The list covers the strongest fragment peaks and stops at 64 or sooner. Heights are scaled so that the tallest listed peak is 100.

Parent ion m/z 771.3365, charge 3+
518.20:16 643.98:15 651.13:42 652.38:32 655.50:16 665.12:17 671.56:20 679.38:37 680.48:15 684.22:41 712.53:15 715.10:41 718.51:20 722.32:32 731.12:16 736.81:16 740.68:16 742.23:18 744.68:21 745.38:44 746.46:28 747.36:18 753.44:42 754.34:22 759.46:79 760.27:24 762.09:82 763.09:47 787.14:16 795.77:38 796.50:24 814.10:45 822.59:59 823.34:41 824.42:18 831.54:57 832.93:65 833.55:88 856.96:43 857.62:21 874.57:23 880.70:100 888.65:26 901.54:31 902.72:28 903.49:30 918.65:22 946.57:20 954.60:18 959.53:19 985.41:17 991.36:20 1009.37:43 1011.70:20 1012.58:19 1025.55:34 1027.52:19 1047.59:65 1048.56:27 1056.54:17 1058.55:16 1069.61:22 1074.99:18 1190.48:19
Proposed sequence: TVGEASQEVMTGIGETADDMDR
Posterior probability: 90%
Mods: none
Calculated monoisotopic mass: 2310.9944 Da
Bond coverage: 9 of 21
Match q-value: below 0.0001
Observed mass: 2310.988 Da
Assignments:
ion	m/z
y(5)	651.13
y(6) +A	722.32
y(7) +T	823.34
y(9) +GE	1009.37
y(20)(2+)	1056.54
b(9)	901.54
b(12) +MTG	1190.48
b(15)(2+) +IGE	745.38
b(16)(2+) +T	795.77
b(17)(2+) +A	831.54
b(19)(2+) +DD	946.57
b(21)(2+) +MD	1069.61
y(4)-H2O	518.20
y(9)-H2O	991.36
b(17)-H2O(2+)	822.59
y(7) iso1	824.42

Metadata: Taxon: Magallana gigas. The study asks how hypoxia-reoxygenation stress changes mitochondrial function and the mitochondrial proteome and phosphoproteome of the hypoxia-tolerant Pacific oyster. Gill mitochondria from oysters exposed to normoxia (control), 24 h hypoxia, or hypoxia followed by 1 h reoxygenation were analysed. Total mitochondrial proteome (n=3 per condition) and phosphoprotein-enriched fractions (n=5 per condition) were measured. Sample conditions: material: gill mitochondria; extract: phosphoprotein-enriched mitochondrial proteins. Cleaved with trypsin. Fragment m/z values are accurate only to about 0.5.